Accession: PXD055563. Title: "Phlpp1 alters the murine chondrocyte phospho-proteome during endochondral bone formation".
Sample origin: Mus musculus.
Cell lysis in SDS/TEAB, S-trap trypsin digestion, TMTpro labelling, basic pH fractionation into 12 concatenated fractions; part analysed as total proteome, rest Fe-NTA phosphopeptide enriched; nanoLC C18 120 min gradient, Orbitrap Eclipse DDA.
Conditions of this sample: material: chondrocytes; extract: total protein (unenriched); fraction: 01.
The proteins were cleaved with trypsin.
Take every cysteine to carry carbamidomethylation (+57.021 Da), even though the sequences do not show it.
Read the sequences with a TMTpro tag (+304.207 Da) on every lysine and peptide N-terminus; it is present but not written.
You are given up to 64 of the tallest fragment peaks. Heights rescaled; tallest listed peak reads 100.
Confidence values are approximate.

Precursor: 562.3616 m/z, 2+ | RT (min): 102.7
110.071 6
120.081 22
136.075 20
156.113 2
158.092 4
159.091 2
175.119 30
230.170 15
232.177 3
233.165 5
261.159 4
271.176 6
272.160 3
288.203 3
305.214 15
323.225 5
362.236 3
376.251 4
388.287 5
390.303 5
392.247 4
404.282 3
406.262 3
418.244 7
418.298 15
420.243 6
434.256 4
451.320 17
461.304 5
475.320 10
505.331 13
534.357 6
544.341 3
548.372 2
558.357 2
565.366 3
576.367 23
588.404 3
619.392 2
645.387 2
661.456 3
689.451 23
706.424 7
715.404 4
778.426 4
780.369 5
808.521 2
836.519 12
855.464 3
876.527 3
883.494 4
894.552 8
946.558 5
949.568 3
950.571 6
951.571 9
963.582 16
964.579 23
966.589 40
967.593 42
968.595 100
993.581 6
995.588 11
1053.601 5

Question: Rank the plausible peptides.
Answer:
- LSAIFLR [98%]

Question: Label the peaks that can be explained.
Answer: 120.081: F immonium | 158.092: y1-NH3 | 175.119: y1 | 271.176: y2-NH3 | 272.160: internal SAI | 288.203: y2 | 305.214: intact tag | 390.303: a1 | 418.244: y3-NH3 | 418.298: b1 | 505.331: b2 | 548.372: a3 | 558.357: b3-H2O | 576.367: b3 | 619.392: y5 | 661.456: a4 | 689.451: b4 | 706.424: y6 | 808.521: a5 | 836.519: b5

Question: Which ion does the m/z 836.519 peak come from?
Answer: Ion b5 is the peak at m/z 836.519: the first 5 residues (LSAIF), charge 1+.